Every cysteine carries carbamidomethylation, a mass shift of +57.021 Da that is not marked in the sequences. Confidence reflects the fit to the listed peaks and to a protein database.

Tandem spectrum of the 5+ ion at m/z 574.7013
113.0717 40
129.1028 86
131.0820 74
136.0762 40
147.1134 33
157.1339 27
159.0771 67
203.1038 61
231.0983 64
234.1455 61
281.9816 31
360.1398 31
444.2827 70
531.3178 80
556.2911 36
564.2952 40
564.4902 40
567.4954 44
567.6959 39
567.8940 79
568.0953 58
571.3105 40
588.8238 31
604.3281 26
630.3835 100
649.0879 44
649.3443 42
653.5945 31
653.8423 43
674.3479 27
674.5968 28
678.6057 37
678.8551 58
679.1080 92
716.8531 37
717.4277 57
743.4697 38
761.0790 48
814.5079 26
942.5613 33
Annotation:
y1 147.11
y2 234.15
y4 444.28
y5 531.32
y6 630.38
y7 743.47
y8 814.51
y10 942.56
y22+++ 761.08
b2 159.08
y1-H2O 129.10
a2 131.08
internal TEE 360.14
Putative peptide: GTTEEAPAKESPHTSEFKGAALVSPISK [strong, 90%]
Precursor error: +6.8 ppm; Explained intensity: 38%; Backbone bonds with an ion: 10 of 27; Taxon: Homo sapiens; Observed mass: 2868.470 Da; Order not shown by the fragments: G1-T2, T3-A6, P7-K18, G19-A20, P25-I26

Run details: Organism: Homo sapiens. Protease: trypsin. Fragmentation mode: HCD.